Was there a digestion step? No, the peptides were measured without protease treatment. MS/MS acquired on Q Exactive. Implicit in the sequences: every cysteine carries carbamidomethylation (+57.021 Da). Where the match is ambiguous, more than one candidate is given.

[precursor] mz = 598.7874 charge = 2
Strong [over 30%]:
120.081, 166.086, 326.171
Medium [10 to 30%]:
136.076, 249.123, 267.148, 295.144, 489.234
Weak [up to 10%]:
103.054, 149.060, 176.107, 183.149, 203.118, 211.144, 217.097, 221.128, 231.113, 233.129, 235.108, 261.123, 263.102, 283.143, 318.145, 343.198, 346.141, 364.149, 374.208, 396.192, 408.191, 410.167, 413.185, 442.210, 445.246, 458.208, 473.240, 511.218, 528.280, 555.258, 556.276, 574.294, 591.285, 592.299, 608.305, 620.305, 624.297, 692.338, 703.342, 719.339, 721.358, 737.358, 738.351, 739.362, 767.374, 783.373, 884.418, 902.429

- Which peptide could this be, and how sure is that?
  FFYPLDFTF
ID confidence: 98%

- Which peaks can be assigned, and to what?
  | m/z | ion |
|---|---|
| 120.081 | imm F |
| 136.076 | imm Y |
| 166.086 | y1 |
| 183.149 | int. PL-CO |
| 211.144 | int. PL |
| 233.129 | int. YP-CO |
| 235.108 | int. DF-CO |
| 249.123 | y2-H2O |
| 261.123 | int. YP |
| 263.102 | int. DF |
| 267.148 | a2 |
| 295.144 | b2 |
| 326.171 | int. PLD |
| 346.141 | int. DFT-H2O |
| 364.149 | int. DFT |
| 374.208 | int. YPL |
| 396.192 | y3-H2O |
| 408.191 | int. FYP |
| 458.208 | b3 |
| 473.240 | int. PLDF |
| 489.234 | int. YPLD |
| 511.218 | y4-H2O |
| 555.258 | b4 |
| 624.297 | y5-H2O |
| 721.358 | y6-H2O |
| 739.362 | y6 |
| 783.373 | b6 |
| 884.418 | y7-H2O |
| 902.429 | y7 |

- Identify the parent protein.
  Peroxiredoxin-1 (Prdx1, P35700), residues 42 to 50 (other genes whose proteins hold it: 4).

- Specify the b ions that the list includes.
  b2, b3, b4 and b6.

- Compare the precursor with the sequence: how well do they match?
  The theoretical m/z is 598.7868, which gives an error of +1.0 ppm.

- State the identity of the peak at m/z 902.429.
  That peak, m/z 902.429, is y7: the last 7 residues (YPLDFTF), charge 1+.